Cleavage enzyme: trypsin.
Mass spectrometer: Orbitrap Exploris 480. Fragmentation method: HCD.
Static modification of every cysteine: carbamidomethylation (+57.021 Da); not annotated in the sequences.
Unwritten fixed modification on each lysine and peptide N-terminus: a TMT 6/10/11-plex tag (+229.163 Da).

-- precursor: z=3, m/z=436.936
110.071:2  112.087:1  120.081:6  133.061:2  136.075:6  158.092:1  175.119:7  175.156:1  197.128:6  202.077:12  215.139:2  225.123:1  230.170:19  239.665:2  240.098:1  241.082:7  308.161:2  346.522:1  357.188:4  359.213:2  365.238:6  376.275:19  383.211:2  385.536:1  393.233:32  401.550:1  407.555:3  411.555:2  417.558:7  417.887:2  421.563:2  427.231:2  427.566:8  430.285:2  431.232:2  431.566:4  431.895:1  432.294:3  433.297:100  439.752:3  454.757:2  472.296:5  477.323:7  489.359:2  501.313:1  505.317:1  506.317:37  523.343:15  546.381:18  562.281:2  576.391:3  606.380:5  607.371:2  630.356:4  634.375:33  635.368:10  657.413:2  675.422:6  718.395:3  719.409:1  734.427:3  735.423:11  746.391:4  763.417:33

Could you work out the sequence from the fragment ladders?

The neutral mass calculated from the precursor m/z 436.936 and charge 3+ is 1307.786 Da.

y series from the C-terminal end, starting value H2O + H+ (19.018):
y1 376.275: +357.257 = K(+229.16)
y2 433.297: +57.022 = G
y3 546.381: +113.084 = L/I
y4 675.422: +129.041 = E
Step from the last y ion to MH+: 633.37 = unidentified residues

Reading the b ions from the N-terminus, with a proton (1.007) as the start:
b1 393.233: +392.226 = Y with the terminal +229.16
b2 506.317: +113.084 = L/I
b3 634.375: +128.058 = Q
b4 763.417: +129.042 = E
End of the b ladder to MH+ - H2O: 527.37 = unidentified residues

Match: YLQEIGK, calculated mass 1307.785 Da. The masses do not tell L from I, so that choice is not read from the ladders.

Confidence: 98%
Peak annotations:
mz,ion
136.075,imm(Y)
230.170,tag ion
365.238,a1
376.275,y1
393.233,b1
433.297,y2
506.317,b2
546.381,y3
606.380,a3
634.375,b3
657.413,y4-H2O
675.422,y4
735.423,a4
746.391,b4-NH3
763.417,b4